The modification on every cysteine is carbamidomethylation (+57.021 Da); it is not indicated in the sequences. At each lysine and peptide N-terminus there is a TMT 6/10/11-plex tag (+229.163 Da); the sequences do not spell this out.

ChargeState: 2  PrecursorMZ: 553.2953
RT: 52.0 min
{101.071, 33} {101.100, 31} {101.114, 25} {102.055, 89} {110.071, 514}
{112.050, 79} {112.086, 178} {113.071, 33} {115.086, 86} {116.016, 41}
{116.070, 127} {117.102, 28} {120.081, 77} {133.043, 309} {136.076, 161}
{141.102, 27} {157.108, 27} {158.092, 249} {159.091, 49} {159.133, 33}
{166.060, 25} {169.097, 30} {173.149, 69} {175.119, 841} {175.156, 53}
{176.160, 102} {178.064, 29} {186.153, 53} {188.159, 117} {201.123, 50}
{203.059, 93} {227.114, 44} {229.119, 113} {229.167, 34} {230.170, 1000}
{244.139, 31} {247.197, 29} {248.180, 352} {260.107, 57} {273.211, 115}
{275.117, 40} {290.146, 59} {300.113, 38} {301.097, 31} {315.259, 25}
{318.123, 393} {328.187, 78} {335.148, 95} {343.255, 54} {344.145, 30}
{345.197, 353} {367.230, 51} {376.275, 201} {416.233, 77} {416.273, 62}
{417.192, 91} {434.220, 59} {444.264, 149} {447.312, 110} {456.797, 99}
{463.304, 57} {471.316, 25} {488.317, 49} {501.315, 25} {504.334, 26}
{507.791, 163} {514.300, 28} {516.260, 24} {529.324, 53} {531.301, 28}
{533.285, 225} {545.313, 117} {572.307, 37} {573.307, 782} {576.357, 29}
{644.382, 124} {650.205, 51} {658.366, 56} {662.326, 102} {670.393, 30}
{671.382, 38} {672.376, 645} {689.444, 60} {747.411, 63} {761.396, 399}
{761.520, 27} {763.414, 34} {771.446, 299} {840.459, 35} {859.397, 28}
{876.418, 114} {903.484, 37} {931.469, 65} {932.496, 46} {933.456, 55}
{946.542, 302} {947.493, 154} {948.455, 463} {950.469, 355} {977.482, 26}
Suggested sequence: DVEVVCR
P(correct): 99%
Monoisotopic mass: 1104.5800 Da
Mass error: -3.6 ppm
Matched intensity: 53%
Bonds covered: 6 of 6
Precursor neutral mass: 1104.576 Da
Order not fixed by the main ion series: none
Explained peaks:
102.055 → E immonium
112.086 → R-NH3 immonium
133.043 → C(cam) immonium
157.108 → y1-H2O
158.092 → y1-NH3
175.119 → y1
230.170 → tag ion
318.123 → y2-NH3
328.187 → VEV internal
335.148 → y2
345.197 → b1
416.273 → a2
417.192 → y3-NH3
434.220 → y3
444.264 → b2
516.260 → y4-NH3
533.285 → y4
545.313 → a3
573.307 → b3
644.382 → a4
662.326 → y5
672.376 → b4
761.396 → y6
771.446 → b5
903.484 → a6
931.469 → b6

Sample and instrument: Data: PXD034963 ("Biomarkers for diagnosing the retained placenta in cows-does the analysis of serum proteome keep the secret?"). Sample: Bos taurus. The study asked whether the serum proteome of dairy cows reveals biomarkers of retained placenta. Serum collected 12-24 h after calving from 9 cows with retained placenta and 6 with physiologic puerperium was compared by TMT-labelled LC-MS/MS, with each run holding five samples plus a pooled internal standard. The sample: material: serum; time: 12-24 h after calving; mixed groups: retained placenta and physiologic puerperium samples plus pooled internal standard. Digested with trypsin. Note that the instrument was Q Exactive.